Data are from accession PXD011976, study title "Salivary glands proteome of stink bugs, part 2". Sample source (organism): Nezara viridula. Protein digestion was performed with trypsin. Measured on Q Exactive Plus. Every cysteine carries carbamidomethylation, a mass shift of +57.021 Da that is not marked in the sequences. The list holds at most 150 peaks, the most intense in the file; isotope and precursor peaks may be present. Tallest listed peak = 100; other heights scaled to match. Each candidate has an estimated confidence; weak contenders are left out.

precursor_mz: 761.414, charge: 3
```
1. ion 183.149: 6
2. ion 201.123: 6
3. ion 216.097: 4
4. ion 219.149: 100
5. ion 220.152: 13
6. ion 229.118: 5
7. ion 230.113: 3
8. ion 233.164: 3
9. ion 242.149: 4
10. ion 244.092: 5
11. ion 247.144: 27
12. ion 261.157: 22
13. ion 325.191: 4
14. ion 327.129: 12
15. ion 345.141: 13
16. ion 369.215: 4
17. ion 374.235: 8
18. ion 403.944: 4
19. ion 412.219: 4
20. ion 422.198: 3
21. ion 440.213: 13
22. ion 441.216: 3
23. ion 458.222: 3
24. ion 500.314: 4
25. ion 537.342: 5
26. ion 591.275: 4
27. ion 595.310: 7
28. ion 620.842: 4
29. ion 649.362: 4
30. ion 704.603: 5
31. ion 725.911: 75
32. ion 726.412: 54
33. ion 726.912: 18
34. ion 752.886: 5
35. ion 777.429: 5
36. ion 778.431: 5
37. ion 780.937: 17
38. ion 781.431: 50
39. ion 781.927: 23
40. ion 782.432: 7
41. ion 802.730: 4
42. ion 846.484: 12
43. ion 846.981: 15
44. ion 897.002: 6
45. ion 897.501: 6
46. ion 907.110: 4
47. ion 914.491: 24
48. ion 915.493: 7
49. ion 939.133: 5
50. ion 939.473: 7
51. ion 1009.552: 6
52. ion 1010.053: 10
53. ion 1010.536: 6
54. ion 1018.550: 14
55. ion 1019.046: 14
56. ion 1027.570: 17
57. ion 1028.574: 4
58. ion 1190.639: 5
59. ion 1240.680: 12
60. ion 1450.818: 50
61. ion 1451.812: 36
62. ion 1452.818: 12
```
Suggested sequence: FVENTLQPINVLHQQFLGGK
Reliability: 99%
Could also be: none close
Modified residues: none
Formula: C105H164N28O29
Calculated mass: 2281.2219 Da
Backbone bonds with an ion: 11 of 19
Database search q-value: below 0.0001
From protein: Serine/threonine-protein phosphatase 6 regulatory subunit 3 (NEZAVI_LOCUS2681, A0A9P0H1R7)
Order not shown by the fragments: F1-V2, E3-N4, L6-Q7, P8-I9, N10-V11, Q15-F16, G18-K20
Fragment annotation: 261.16 -> y3 +GGK, 374.24 -> y4 +L, 649.36 -> y6 +QF, 325.19 -> y6^2, 777.43 -> y7 +Q, 914.49 -> y8 +H, 1027.57 -> y9 +L, 1240.68 -> y11 +NV, 620.84 -> y11^2, 1450.82 -> y13 +PI, 725.91 -> y13^2, 846.48 -> y15^2 +LQ, 897.00 -> y16^2 +T, 1018.55 -> y18^2 +EN, 247.14 -> b2 +FV, 591.28 -> b5 +ENT, 1010.54 -> y9-NH3, 781.43 -> y14-NH3^2, 1009.55 -> y18-H2O^2, 1010.05 -> y18-NH3^2, 219.15 -> a2, 201.12 -> int(VE-CO), 216.10 -> int(NT), 229.12 -> int(VE), 242.15 -> int(LQ), 244.09 -> int(EN), 327.13 -> int(ENT-H2O), 345.14 -> int(ENT), 458.22 -> int(ENTL), 537.34 -> int(PINVL), 220.15 -> a2 M+1, 726.41 -> y13^2 M+1, 726.91 -> y13^2 M+2, 781.93 -> y14-NH3^2 M+1, 782.43 -> y14-NH3^2 M+2, 846.98 -> y15^2 M+1, 897.50 -> y16^2 M+1, 915.49 -> y8 M+1, 1019.05 -> y18^2 M+1, 1028.57 -> y9 M+1, 1451.81 -> y13 M+1, 1452.82 -> y13 M+2